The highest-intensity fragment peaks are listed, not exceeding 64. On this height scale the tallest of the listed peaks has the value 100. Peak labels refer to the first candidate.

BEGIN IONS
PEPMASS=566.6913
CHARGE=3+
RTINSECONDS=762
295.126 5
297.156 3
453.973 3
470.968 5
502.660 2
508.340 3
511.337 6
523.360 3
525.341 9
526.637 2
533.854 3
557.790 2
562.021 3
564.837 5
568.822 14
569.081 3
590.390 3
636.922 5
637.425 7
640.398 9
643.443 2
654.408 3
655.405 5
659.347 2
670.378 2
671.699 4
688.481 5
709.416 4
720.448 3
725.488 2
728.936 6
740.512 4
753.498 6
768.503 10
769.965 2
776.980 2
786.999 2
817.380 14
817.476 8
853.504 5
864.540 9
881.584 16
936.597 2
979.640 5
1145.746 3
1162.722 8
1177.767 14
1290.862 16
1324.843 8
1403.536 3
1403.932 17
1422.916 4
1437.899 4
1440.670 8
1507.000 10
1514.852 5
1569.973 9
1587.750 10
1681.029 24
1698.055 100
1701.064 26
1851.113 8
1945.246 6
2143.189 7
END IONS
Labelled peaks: 295.126 (y2), 525.341 (b9(2+)), 636.922 (b11-H2O(2+)), 637.425 (b11-H2O(2+) iso1), 728.936 (y12(2+)), 740.512 (a6), 768.503 (b6), 817.476 (y7), 881.584 (b7), 1177.767 (b10), 1290.862 (b11), 1403.932 (b12), 1569.973 (y13), 1698.055 (precursor)
Putative peptide: KIIRKEIPAKIIFE
Confidence: 0.99
Modifications: none; Formula: C81H140N20O19; Bonds covered: 8 of 13; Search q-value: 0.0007; Neutral mass: 1697.052 Da; Order not shown by the fragments: I3-E6, P8-A9, F13-E14

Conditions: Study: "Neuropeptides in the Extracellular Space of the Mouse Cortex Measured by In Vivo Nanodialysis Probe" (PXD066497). The sample analysed here came from Mus musculus. There was no protease digestion in this experiment. The data come from timsTOF Pro.